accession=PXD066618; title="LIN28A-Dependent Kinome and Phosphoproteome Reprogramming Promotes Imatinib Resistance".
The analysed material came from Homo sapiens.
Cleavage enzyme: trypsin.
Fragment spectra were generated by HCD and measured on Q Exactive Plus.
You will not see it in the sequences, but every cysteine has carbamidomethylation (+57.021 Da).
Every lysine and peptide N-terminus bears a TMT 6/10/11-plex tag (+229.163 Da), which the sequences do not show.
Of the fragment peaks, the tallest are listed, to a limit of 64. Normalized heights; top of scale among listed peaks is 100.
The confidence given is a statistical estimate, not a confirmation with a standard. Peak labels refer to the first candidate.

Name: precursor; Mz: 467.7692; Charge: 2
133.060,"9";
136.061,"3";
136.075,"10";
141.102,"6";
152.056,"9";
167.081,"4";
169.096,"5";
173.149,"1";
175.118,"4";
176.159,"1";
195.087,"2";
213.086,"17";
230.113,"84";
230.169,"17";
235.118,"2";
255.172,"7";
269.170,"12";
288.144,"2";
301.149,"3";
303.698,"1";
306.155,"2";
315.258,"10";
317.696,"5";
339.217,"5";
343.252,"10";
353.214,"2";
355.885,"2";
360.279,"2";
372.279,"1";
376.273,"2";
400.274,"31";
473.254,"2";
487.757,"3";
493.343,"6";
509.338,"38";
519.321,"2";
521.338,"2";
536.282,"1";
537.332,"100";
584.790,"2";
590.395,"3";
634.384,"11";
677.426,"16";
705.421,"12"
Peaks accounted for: 133.060 = y1+ | 141.102 = internal PA-CO | 169.096 = internal PA | 195.087 = internal GH | 213.086 = y2-NH3+ | 230.113 = y2+ | 230.169 = whole tag | 235.118 = internal HP | 301.149 = y3+ | 306.155 = internal HPA | 315.258 = a1+ | 317.696 = b4++ | 343.252 = b1+ | 353.214 = b5++ | 372.279 = a2+ | 400.274 = b2+ | 509.338 = a3+ | 519.321 = b3-H2O+ | 537.332 = b3+ | 634.384 = b4+ | 677.426 = a5+ | 705.421 = b5+
Peptide candidates: {"IGHPAPN": "confident, 98%"}
PTMs: only the fixed ones; Calculated monoisotopic mass: 933.5235 Da; Precursor error: +0.4 ppm; Share of listed intensity explained: 82%; Backbone bonds with an ion: 6 of 6; Protein match: Peroxiredoxin-1 (PRDX1, Q06830); Protein positions: 8-14; Precursor neutral mass: 933.524 Da